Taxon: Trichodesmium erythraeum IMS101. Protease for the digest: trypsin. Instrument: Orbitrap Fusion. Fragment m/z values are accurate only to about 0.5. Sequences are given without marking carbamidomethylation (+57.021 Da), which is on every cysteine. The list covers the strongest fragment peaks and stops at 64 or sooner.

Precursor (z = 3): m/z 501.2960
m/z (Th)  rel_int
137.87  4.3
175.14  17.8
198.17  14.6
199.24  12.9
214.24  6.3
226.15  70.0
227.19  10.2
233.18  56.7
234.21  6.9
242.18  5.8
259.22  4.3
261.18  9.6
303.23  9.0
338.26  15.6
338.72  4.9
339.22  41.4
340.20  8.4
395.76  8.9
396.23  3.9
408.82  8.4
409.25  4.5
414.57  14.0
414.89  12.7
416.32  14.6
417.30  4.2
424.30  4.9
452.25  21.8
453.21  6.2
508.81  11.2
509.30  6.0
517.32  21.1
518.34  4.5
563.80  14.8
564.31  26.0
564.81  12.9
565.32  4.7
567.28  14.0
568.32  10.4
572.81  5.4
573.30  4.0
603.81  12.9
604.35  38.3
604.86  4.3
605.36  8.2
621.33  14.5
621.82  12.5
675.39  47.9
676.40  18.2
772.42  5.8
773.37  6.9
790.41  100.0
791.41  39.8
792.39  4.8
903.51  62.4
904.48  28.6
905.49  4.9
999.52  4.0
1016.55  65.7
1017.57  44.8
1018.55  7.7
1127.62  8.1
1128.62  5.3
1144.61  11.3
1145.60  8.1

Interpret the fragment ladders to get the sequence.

Precursor (3+) at m/z 501.2960: neutral mass 1500.866 Da.

y ladder from the C-terminus, baseline water + proton = 19.018:
y1 175.14: +156.12 = R
y2 303.23: +128.09 = K/Q
y3 416.32: +113.09 = L/I
y4 517.32: +101.00 = T
y5 604.35: +87.03 = S
y6 675.39: +71.04 = A
y7 790.41: +115.02 = D
y8 903.51: +113.10 = L/I
y9 1016.55: +113.04 = L/I
y10 1144.61: +128.06 = K/Q
Remainder from the last y ion to MH+: 357.26 = an unread stretch

That gives (357.26 Da)(K/Q)LLDASTL(K/Q)R; these steps do not settle the rest. Leu and Ile weigh the same, so both are written L.

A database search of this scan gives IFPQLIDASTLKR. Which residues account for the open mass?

357.26 = IFP (calculated 357.205)
The peptide's calculated mass is 1500.866 Da.

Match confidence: firm, 99%
Assigned peaks: [(790.41, "y7"), (226.15, "y6+++"), (1016.55, "y9"), (903.51, "y8"), (233.18, "a2"), (675.39, "y6"), (1017.57, "y9 M+1"), (791.41, "y7 M+1"), (604.35, "y5"), (904.48, "y8 M+1"), (452.25, "y8++"), (517.32, "y4"), (676.40, "y6 M+1"), (175.14, "y1"), (338.26, "y6++"), (563.80, "y10-H2O++"), (416.32, "y3"), (621.33, "y11++"), (414.57, "y11+++ or b7++"), (1144.61, "y10"), (508.81, "y9++"), (261.18, "b2"), (303.23, "y2"), (395.76, "y7++"), (1127.62, "y10-NH3"), (1145.60, "y10 M+1"), (773.37, "y7-NH3"), (772.42, "y7-H2O"), (572.81, "y10++"), (1128.62, "y10-NH3 M+1"), (518.34, "y4 M+1"), (259.22, "y4++"), (417.30, "y3 M+1"), (999.52, "y9-NH3")]